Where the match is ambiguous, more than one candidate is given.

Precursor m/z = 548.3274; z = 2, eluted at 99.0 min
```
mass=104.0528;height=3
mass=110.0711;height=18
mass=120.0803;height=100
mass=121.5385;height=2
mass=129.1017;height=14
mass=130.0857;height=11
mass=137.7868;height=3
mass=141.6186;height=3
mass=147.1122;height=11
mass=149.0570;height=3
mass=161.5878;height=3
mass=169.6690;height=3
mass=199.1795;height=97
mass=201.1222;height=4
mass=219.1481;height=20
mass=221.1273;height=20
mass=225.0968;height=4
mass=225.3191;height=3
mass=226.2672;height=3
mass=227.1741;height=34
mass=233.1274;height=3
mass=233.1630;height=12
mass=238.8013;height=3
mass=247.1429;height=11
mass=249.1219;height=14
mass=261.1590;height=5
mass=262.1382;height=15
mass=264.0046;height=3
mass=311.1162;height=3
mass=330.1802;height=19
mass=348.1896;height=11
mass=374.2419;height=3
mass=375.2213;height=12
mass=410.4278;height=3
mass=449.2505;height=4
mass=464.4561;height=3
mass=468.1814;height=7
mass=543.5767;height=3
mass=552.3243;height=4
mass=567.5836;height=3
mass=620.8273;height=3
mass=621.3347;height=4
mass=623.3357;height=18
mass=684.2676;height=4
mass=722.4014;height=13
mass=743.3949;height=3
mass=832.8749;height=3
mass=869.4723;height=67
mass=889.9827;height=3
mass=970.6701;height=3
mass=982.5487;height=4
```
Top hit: IIFVTFLDK
Match confidence: 99%
Formula: C55H86N10O13
Theoretical neutral mass: 1094.6376 Da
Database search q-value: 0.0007
Neutral mass: 1094.640 Da
Order not fixed by the main ion series: T5-F6
Assignments: 147.1122: y1; 262.1382: y2; 375.2213: y3; 623.3357: y5; 722.4014: y6; 869.4723: y7; 982.5487: y8; 227.1741: b2; 374.2419: b3; 129.1017: y1-H2O; 130.0857: y1-NH3; 199.1795: a2; 201.1222: internal VT; 219.1481: internal FV-CO; 221.1273: internal TF-CO; 233.1630: internal IF-CO; 247.1429: internal FV; 249.1219: internal TF; 261.1590: internal IF; 330.1802: internal FVT-H2O; 348.1896: internal FVT; 120.0803: Imm-F

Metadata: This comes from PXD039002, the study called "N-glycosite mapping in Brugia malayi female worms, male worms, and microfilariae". Material from Brugia malayi was analysed. Recorded for this sample: material: whole worms; time: adult female; treatment: PNGase F deglycosylation in 18O water; extract: total tryptic peptides (no enrichment). The peptides result from digestion with trypsin. Note that the data were acquired on Q Exactive with HCD fragmentation.